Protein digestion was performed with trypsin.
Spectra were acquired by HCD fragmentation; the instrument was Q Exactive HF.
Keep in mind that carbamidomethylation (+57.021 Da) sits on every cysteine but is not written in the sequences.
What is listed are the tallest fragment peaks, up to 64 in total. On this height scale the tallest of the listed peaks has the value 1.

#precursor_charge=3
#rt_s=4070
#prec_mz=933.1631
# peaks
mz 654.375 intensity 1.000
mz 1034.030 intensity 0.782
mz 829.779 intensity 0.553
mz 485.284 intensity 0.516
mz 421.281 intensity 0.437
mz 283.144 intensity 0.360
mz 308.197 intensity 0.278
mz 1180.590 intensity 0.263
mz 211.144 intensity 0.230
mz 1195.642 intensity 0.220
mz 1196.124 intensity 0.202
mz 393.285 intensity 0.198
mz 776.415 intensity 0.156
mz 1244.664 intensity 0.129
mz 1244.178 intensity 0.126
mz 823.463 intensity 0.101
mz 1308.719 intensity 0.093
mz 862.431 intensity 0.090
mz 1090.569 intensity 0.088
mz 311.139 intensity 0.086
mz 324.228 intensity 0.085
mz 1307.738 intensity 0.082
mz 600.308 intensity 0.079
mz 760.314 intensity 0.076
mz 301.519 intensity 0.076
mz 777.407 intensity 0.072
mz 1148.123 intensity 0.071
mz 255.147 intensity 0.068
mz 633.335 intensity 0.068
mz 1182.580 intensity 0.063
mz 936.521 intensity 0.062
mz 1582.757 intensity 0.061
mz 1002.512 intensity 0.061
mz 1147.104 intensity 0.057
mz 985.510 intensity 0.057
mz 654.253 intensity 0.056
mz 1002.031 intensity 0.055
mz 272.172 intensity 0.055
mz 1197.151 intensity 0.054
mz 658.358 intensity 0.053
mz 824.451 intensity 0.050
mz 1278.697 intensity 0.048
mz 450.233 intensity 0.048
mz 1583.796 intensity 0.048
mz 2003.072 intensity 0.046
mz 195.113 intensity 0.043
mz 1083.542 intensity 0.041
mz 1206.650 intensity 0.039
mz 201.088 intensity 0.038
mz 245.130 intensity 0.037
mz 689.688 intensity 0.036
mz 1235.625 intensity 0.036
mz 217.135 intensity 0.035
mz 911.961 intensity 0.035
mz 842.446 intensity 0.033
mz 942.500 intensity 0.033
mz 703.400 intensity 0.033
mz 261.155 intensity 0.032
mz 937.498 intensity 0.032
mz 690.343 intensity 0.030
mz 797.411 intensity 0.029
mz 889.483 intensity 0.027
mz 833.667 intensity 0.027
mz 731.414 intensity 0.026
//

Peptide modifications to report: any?
Negative.

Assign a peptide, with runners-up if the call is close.
YFPPLLPFVGDEDPLRVLEDGGVPR (prob. 99%)

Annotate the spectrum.
654.375 = y12++; 1034.030 = y19++; 829.779 = y23+++; 485.284 = y5+; 421.281 = PPLL internal; 283.144 = a2+; 308.197 = PPL internal; 211.144 = PL internal; 1195.642 = y22++; 776.415 = y14++; 1244.178 = y23++; 1308.719 = y24-H2O++; 862.431 = y16++; 1090.569 = y20++; 311.139 = b2+; 324.228 = PLL internal; 1307.738 = y12+; 600.308 = y6+; 255.147 = y2-NH3+; 1147.104 = y21++; 985.510 = y18++; 272.172 = y2+; 195.113 = PP internal; 245.130 = FP internal; 217.135 = FP-CO internal; 911.961 = y17++; 842.446 = y8+; 731.414 = b6+